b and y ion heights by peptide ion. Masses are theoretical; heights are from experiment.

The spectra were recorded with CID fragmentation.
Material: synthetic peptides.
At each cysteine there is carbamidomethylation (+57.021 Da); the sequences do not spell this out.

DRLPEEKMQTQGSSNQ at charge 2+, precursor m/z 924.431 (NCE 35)
peak_mz: 272.14; intensity: 3; ann: b2
peak_mz: 348.15; intensity: 1; ann: y3
peak_mz: 385.22; intensity: 12; ann: b3
peak_mz: 435.18; intensity: 1; ann: y4
peak_mz: 482.27; intensity: 2; ann: b4
peak_mz: 492.20; intensity: 8; ann: y5
peak_mz: 564.28; intensity: 1; ann: b9++
peak_mz: 611.31; intensity: 30; ann: b5
peak_mz: 614.80; intensity: 2; ann: b10++
peak_mz: 620.26; intensity: 10; ann: y6
peak_mz: 678.83; intensity: 2; ann: b11++
peak_mz: 707.34; intensity: 3; ann: b12++
peak_mz: 721.31; intensity: 15; ann: y7
peak_mz: 732.33; intensity: 2; ann: y13++
peak_mz: 740.36; intensity: 26; ann: b6
peak_mz: 750.86; intensity: 5; ann: b13++
peak_mz: 788.87; intensity: 3; ann: y14++
peak_mz: 794.38; intensity: 8; ann: b14++
peak_mz: 849.37; intensity: 17; ann: y8
peak_mz: 851.40; intensity: 74; ann: b15++
peak_mz: 866.92; intensity: 100; ann: y15++
peak_mz: 868.45; intensity: 53; ann: b7
peak_mz: 980.41; intensity: 9; ann: y9
peak_mz: 999.49; intensity: 23; ann: b8
peak_mz: 1108.51; intensity: 14; ann: y10
peak_mz: 1127.55; intensity: 34; ann: b9
peak_mz: 1228.60; intensity: 10; ann: b10
peak_mz: 1237.55; intensity: 16; ann: y11
peak_mz: 1356.66; intensity: 24; ann: b11
peak_mz: 1413.68; intensity: 5; ann: b12
peak_mz: 1463.64; intensity: 9; ann: y13
peak_mz: 1500.71; intensity: 4; ann: b13
peak_mz: 1576.73; intensity: 4; ann: y14
peak_mz: 1587.74; intensity: 2; ann: b14

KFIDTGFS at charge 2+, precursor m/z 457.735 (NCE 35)
peak_mz: 253.12; intensity: 7; ann: y2
peak_mz: 276.17; intensity: 3; ann: b2
peak_mz: 310.14; intensity: 4; ann: y3
peak_mz: 389.25; intensity: 29; ann: b3
peak_mz: 405.21; intensity: 24; ann: b7++
peak_mz: 411.19; intensity: 13; ann: y4
peak_mz: 504.28; intensity: 16; ann: b4
peak_mz: 526.21; intensity: 27; ann: y5
peak_mz: 605.33; intensity: 9; ann: b5
peak_mz: 639.30; intensity: 5; ann: y6
peak_mz: 662.35; intensity: 27; ann: b6
peak_mz: 809.42; intensity: 100; ann: b7

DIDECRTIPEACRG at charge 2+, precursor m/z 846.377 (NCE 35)
peak_mz: 344.15; intensity: 1; ann: b3
peak_mz: 463.21; intensity: 16; ann: y4
peak_mz: 530.27; intensity: 2; ann: y9++
peak_mz: 592.25; intensity: 1; ann: y5
peak_mz: 610.29; intensity: 28; ann: y10++
peak_mz: 674.81; intensity: 73; ann: y11++
peak_mz: 689.30; intensity: 29; ann: y6
peak_mz: 730.81; intensity: 2; ann: b12++
peak_mz: 732.32; intensity: 7; ann: y12++
peak_mz: 789.32; intensity: 100; ann: b6
peak_mz: 802.39; intensity: 15; ann: y7
peak_mz: 808.86; intensity: 11; ann: b13++
peak_mz: 890.37; intensity: 3; ann: b7
peak_mz: 903.44; intensity: 9; ann: y8
peak_mz: 1003.45; intensity: 13; ann: b8
peak_mz: 1229.55; intensity: 14; ann: b10
peak_mz: 1300.58; intensity: 3; ann: b11

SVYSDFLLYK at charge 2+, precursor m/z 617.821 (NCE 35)
peak_mz: 187.11; intensity: 10; ann: b2
peak_mz: 310.18; intensity: 9; ann: y2
peak_mz: 350.17; intensity: 7; ann: b3
peak_mz: 399.72; intensity: 10; ann: y6++
peak_mz: 423.26; intensity: 8; ann: y3
peak_mz: 437.20; intensity: 3; ann: b4
peak_mz: 524.77; intensity: 58; ann: y8++
peak_mz: 536.34; intensity: 7; ann: y4
peak_mz: 552.23; intensity: 4; ann: b5
peak_mz: 574.31; intensity: 7; ann: y9++
peak_mz: 683.41; intensity: 6; ann: y5
peak_mz: 699.30; intensity: 2; ann: b6
peak_mz: 798.44; intensity: 7; ann: y6
peak_mz: 812.38; intensity: 4; ann: b7
peak_mz: 885.47; intensity: 25; ann: y7
peak_mz: 925.47; intensity: 6; ann: b8
peak_mz: 1048.54; intensity: 100; ann: y8
peak_mz: 1088.53; intensity: 3; ann: b9

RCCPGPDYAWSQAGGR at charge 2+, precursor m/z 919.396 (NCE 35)
peak_mz: 317.14; intensity: 1; ann: b2
peak_mz: 360.20; intensity: 2; ann: y4
peak_mz: 477.17; intensity: 4; ann: b3
peak_mz: 488.26; intensity: 1; ann: y5
peak_mz: 575.29; intensity: 3; ann: y6
peak_mz: 631.24; intensity: 2; ann: b5
peak_mz: 632.26; intensity: 1; ann: b10++
peak_mz: 675.77; intensity: 1; ann: b11++
peak_mz: 681.32; intensity: 2; ann: y13++
peak_mz: 728.30; intensity: 2; ann: b6
peak_mz: 761.37; intensity: 4; ann: y7
peak_mz: 775.32; intensity: 2; ann: b13++
peak_mz: 832.41; intensity: 4; ann: y8
peak_mz: 843.32; intensity: 90; ann: b7
peak_mz: 995.47; intensity: 100; ann: y9
peak_mz: 1006.39; intensity: 3; ann: b8
peak_mz: 1077.42; intensity: 6; ann: b9
peak_mz: 1207.55; intensity: 3; ann: y11
peak_mz: 1263.50; intensity: 7; ann: b10
peak_mz: 1264.57; intensity: 5; ann: y12
peak_mz: 1350.54; intensity: 2; ann: b11
peak_mz: 1361.62; intensity: 14; ann: y13
peak_mz: 1478.59; intensity: 2; ann: b12
peak_mz: 1521.65; intensity: 3; ann: y14
peak_mz: 1549.63; intensity: 2; ann: b13
peak_mz: 1663.67; intensity: 3; ann: b15
peak_mz: 1681.68; intensity: 5; ann: y15